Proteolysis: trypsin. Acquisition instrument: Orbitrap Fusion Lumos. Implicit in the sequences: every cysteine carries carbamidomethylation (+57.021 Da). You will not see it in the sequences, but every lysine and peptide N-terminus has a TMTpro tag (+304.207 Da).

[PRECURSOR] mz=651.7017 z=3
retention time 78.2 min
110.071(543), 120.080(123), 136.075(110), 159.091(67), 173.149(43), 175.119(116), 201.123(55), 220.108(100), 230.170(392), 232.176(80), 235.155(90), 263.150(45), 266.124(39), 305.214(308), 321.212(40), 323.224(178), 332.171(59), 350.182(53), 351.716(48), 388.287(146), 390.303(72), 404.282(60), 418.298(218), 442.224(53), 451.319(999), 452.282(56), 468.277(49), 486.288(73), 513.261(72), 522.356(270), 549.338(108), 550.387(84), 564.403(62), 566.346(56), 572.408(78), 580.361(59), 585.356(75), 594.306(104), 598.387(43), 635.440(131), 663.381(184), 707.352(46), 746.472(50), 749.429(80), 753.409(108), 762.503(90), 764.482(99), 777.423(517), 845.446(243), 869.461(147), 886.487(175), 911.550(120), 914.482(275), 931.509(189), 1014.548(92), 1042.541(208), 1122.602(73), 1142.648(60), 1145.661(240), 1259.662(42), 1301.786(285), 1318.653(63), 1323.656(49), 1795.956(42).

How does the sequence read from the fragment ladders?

Precursor (3+) at m/z 651.7017: neutral mass 1952.083 Da.

For the y series, read from the C-terminus and start from water plus a proton (19.018):
y1 451.319: +432.301 = K(+304.21)
y2 522.356: +71.037 = A
y3 635.440: +113.084 = L/I
y4 764.482: +129.042 = E
y5 911.550: +147.068 = F
MH+ exceeds the last y ion by 1041.54, corresponding to a gap of unknown composition

The b series is read from the N-terminus and starts from a proton (1.007):
b1 418.298: +417.291 = L/I with the terminal +304.21
b2 549.338: +131.040 = M
b3 663.381: +114.043 = N
b4 777.423: +114.042 = N
b5 914.482: +137.059 = H
b6 1042.541: +128.059 = Q
b8 1318.653: +276.112 = a gap that could be E + F
(MH+ - H2O) less the final b ion: 616.43 = a gap of unknown composition

The peptide matched here is LMNNHQFELAK; its mass is calculated as 1952.080 Da. The mass differences alone cannot distinguish L from I.

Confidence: confident
Peaks accounted for: 110.07 [imm H], 120.08 [imm F], 266.12 [internal-HQ], 305.21 [intact tag], 390.30 [a1], 418.30 [b1], 451.32 [y1], 513.26 [b6-17^2], 522.36 [y2], 549.34 [b2], 635.44 [y3], 663.38 [b3], 746.47 [y4-18], 749.43 [a4], 764.48 [y4], 777.42 [b4], 886.49 [a5], 911.55 [y5], 914.48 [b5], 1014.55 [a6], 1042.54 [b6], 1318.65 [b8]